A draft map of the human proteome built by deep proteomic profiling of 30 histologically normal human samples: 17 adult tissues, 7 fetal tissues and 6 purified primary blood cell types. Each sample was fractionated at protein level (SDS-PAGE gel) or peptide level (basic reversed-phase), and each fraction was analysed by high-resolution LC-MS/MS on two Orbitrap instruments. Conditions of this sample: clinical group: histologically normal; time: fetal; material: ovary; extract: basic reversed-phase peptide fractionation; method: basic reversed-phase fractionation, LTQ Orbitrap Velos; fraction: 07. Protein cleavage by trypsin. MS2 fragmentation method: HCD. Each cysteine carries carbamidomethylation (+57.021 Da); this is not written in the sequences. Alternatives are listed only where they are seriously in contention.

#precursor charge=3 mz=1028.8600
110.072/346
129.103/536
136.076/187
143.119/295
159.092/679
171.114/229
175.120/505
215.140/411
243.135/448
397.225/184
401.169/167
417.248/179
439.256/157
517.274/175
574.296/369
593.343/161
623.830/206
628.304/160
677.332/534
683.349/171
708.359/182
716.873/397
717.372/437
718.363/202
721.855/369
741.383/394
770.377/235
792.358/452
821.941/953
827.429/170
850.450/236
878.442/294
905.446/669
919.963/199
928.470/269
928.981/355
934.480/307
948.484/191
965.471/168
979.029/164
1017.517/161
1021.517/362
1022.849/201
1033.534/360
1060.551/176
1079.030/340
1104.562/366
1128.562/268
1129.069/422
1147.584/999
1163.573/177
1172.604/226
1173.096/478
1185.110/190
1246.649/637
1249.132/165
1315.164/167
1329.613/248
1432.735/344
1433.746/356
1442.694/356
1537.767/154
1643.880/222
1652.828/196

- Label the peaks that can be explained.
  175.120 (y1 +R), 417.248 (y3 +IE), 677.332 (y5 +ME), 792.358 (y6 +D), 905.446 (y7 +L), 1033.534 (y8 +K), 517.274 (y8^2), 1147.584 (y9 +N), 574.296 (y9^2), 1246.649 (y10 +V), 623.830 (y10^2), 1432.735 (y11 +W), 716.873 (y11^2), 821.941 (y13^2 +PI), 979.029 (y16^2 +SNL), 1060.551 (y17^2 +Y), 1172.604 (y19^2 +HS), 171.114 (b2 +AV), 401.169 (b4 +DD), 741.383 (b7 +LNL), 878.442 (b8 +H), 965.471 (b9 +S), 1329.613 (b12 +YSN), 1442.694 (b13 +L), 721.855 (b13^2), 770.377 (b14^2 +P), 1652.828 (b15 +I), 919.963 (b16^2 +W), 708.359 (y11-NH3^2), 1017.517 (b18-H2O^2), 143.119 (a2), 850.450 (a8), 1022.849 (prec-H2O^3), 215.140 (int. EI-CO), 243.135 (int. EI), 397.225 (int. PIW), 110.072 (imm H), 136.076 (imm Y), 159.092 (imm W), 717.372 (y11^2 isotope), 1173.096 (y19^2 isotope), 1433.746 (y11 isotope)

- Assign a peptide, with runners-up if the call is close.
  #1 AVDDLNLHSYSNLPIWVNKLDMEIER [99%]